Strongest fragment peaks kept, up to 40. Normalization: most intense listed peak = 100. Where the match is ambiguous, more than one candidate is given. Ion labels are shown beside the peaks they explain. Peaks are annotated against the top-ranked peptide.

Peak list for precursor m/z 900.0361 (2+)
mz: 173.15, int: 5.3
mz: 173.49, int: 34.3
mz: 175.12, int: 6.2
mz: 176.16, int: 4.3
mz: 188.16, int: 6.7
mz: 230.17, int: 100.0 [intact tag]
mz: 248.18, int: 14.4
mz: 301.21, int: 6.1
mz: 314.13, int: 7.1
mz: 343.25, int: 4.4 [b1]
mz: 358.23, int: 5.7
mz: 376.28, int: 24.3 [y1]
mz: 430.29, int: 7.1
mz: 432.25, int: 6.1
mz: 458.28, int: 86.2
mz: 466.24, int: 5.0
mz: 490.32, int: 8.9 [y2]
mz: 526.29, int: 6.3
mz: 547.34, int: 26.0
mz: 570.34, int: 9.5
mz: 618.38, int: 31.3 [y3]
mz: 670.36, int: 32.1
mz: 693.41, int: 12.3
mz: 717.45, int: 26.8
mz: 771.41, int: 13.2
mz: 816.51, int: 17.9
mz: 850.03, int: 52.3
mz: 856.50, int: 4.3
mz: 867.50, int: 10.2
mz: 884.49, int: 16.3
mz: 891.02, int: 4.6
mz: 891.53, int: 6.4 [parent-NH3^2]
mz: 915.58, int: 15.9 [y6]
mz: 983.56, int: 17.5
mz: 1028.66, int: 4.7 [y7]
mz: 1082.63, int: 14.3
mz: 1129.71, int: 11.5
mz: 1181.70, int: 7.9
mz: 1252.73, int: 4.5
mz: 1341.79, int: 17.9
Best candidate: (+229.16)-IEQNGLALIQNK(+229.16)
Confidence: 0.90
Could also be: n/a
Modified residues: a TMT 6/10/11-plex tag on the N-terminus and a TMT 6/10/11-plex tag on K12; Chemical formula: C74[13C]8H141N19[15N]2O23; Monoisotopic mass: 1798.0718 Da; Precursor error: -7.9 ppm; Explained intensity: 28%; Precursor neutral mass: 1798.058 Da; Order not fixed by the main ion series: E2-G5, A7-I9

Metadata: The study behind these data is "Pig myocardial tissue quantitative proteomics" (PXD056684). Source species: Sus scrofa domesticus. Sample details: strain: Large White; material: myocardial tissue. Protease for the digest: trypsin. Fragmentation was carried out by HCD, with Orbitrap Fusion as the instrument.